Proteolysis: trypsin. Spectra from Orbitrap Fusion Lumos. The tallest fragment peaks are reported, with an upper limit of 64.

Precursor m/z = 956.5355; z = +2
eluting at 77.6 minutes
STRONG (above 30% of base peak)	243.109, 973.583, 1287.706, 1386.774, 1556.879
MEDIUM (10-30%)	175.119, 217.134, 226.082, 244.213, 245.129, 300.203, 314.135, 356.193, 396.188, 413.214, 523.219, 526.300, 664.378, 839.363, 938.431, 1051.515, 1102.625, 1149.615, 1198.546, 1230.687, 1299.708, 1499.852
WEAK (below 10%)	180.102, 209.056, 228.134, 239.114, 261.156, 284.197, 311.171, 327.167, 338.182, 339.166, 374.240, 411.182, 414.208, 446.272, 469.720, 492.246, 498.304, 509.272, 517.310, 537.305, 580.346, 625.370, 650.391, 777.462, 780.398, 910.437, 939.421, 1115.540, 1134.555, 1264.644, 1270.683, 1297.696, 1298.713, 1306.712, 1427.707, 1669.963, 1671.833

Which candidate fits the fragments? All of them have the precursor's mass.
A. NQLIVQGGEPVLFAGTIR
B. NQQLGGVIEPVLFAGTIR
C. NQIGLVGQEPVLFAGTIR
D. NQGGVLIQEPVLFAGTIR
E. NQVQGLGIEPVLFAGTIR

(C)
Matched b and y ion counts: 11 for A, 9 for B, 18 for C, 10 for D and 9 for E.

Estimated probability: 0.99
Annotation: 1287.706 y12, 243.109 b2, 973.583 y9, 1556.879 y15, 1386.774 y13, 413.214 b4, 356.193 b3, 1102.625 y10, 226.082 b2-NH3, 396.188 b4-NH3, 1230.687 y11, 526.300 b5, 175.119 y1, 664.378 y6, 1499.852 y14, 517.310 y5, 1669.963 y16, 509.272 b5-NH3, 498.304 a5, 446.272 y4, 777.462 y7, 284.197 internal IGL, 1270.683 y12-NH3, 339.166 b3-NH3, 625.370 b6, 338.182 b3-H2O
Likely interfering peptide: HTVDNQSGVLM[+15.9949]PFYDPDSSILYLGGK, charge 3, m/z 957.13; its peaks: 239.114 b2, 261.156 y3, 374.240 y4, 537.305 y5, 650.391 y6, 839.363 b8, 938.431 b9, 1051.515 b10, 1149.615 y11, 1198.546 b11, 1264.644 y12, 1427.707 y13, 1671.833 y15